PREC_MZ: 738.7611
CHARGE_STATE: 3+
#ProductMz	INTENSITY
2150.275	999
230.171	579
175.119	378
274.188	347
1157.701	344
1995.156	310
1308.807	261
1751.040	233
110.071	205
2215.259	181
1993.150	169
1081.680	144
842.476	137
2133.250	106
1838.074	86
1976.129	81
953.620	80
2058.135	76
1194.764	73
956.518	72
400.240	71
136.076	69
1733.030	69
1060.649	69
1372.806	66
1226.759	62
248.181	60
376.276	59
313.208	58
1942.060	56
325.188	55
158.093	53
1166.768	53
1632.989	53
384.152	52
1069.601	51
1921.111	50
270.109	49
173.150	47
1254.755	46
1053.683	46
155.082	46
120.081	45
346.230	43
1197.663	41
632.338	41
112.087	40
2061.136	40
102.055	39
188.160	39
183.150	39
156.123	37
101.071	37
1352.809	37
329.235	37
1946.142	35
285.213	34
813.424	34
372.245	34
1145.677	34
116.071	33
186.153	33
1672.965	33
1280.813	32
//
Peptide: (+229.16)-M(+15.99)SPVK(+229.16)QLNPINLTER
ID confidence: 0.99
Formula: C91[13C]8H170N24[15N]2O28S; Calculated monoisotopic mass: 2213.2608 Da; Precursor error: +0.3 ppm; Intensity explained: 38%; Bond coverage: 8 of 14; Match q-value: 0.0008; From protein: RNA 3'-terminal phosphate cyclase (RTCA, O00442); Residues: 172-186; Species: Homo sapiens
Ion assignments:
175.119  y(1) +R
632.338  y(5)
842.476  y(7) +PI
956.518  y(8) +N
1069.601  y(9) +L
1197.663  y(10) +Q
1751.040  y(13) +PVK(+229.16)
1838.074  y(14) +S
1145.677  b(6)
1372.806  b(8) +LN
158.093  y(1)-NH3
1733.030  y(13)-H2O
400.240  b(2)-CH4SO
953.620  b(5)-CH4SO
1081.680  b(6)-CH4SO
1194.764  b(7)-CH4SO
1308.807  b(8)-CH4SO
1632.989  b(11)-CH4SO
101.071  Imm-Q
102.055  Imm-E
112.087  Imm-R-NH3
230.171  tag ion

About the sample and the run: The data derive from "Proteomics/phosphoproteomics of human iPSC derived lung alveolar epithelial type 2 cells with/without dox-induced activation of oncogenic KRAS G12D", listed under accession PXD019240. Source organism: Homo sapiens. The digest was prepared with trypsin. Recorded on Q Exactive HF-X. The software merged each recognised isotope cluster into one peak at charge 1.